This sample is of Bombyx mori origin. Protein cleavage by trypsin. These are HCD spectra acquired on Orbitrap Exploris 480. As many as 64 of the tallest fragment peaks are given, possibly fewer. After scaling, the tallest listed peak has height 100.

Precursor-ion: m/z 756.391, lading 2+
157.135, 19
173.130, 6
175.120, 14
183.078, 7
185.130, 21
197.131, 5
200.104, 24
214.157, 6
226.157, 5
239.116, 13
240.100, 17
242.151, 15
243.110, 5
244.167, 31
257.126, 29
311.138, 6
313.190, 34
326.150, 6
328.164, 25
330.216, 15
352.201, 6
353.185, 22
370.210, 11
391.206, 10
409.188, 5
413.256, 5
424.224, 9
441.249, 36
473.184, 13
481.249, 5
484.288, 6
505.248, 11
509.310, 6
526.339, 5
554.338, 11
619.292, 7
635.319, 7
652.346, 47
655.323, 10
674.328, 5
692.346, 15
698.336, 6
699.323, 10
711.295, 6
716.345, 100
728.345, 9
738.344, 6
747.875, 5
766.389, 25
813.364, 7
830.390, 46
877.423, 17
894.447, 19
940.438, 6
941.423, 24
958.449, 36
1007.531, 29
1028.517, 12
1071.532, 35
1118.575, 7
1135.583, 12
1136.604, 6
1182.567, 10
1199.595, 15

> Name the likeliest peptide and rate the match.
IAQQLQNPNNM(ox)PK
Confidence: high
Runners-up: none found

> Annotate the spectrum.
716.345 -> y6 | 652.346 -> y6-CH4SO | 830.390 -> y7 | 958.449 -> y8 | 441.249 -> b4 | 1071.532 -> y9 | 313.190 -> b3 | 244.167 -> y2 | 1007.531 -> b9 | 257.126 -> internal-QQ | 328.164 -> internal-AQQ | 766.389 -> y7-CH4SO | 200.104 -> internal-AQ | 941.423 -> y8-NH3 | 185.130 -> b2 | 157.135 -> a2 | 894.447 -> y8-CH4SO | 242.151 -> internal-QL | 1199.595 -> y10 | 473.184 -> internal-PNNM(ox) | 370.210 -> internal-QQL | 505.248 -> y4 | 554.338 -> b5 | 1182.567 -> y10-NH3 | 699.323 -> y6-NH3 | 391.206 -> y3 | 424.224 -> b4-NH3 | 813.364 -> y7-NH3 | 619.292 -> y5 | 326.150 -> internal-NPN | 214.157 -> internal-QL-CO | 747.875 -> precursor-NH3²⁺ | 526.339 -> a5 | 226.157 -> y2-H2O | 413.256 -> a4 | 243.110 -> internal-QN

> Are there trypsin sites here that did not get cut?
There are none.

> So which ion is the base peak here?
m/z 716.345 corresponds to y6, i.e. the last 6 residues (PNNMPK), charge 1+.

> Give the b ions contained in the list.
b2, b3, b4, b5 and b9.